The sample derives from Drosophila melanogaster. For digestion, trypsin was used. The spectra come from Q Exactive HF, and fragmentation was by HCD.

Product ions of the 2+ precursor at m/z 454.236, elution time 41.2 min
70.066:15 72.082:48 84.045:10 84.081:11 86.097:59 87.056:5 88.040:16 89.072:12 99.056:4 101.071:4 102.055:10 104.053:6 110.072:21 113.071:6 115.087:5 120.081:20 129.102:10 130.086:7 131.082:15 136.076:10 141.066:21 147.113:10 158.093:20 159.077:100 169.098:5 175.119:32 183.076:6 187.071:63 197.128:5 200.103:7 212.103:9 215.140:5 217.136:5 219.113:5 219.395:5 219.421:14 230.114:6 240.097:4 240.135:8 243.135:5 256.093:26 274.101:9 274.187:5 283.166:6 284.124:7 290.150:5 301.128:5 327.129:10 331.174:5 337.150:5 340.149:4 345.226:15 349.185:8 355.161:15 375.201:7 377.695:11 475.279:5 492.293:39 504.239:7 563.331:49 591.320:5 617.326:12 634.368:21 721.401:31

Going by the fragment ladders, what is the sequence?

Precursor neutral mass is 906.457 Da (m/z 454.236, charge state 2+).

y series read C-terminus first; origin at water plus a proton (19.018):
y1 175.119: +156.101 = R
y2 274.187: +99.068 = V
y3 345.226: +71.039 = A
y4 492.293: +147.067 = F
y5 563.331: +71.038 = A
y6 634.368: +71.037 = A
y7 721.401: +87.033 = S
Difference between MH+ and the last y ion: 186.06 = a gap that could be W, or A + D, or E + G

b series, read from the N-terminus, beginning at a proton (1.007):
b(n) 187.071: +186.064 = a gap that could be W, or A + D, or E + G
b(n) 274.101: +87.030 = S

From these steps alone: [186.064 Da]SAAFAVR.

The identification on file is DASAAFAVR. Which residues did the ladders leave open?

DA weighs 186.064, for the gap of 186.064.
Its calculated mass is 906.456 Da, and the precursor gives 906.457.

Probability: 0.99
Marked peaks:
- 72.08: imm. V
- 88.04: a1
- 120.08: imm. F
- 158.09: y1-NH3
- 159.08: a2
- 175.12: y1
- 187.07: b2
- 212.10: int(ASA-H2O)
- 219.11: int(AF)
- 230.11: int(ASA)
- 256.09: b3-H2O
- 274.10: b3
- 274.19: y2
- 290.15: int(AAF)
- 327.13: b4-H2O
- 345.23: y3
- 492.29: y4
- 563.33: y5
- 634.37: y6
- 721.40: y7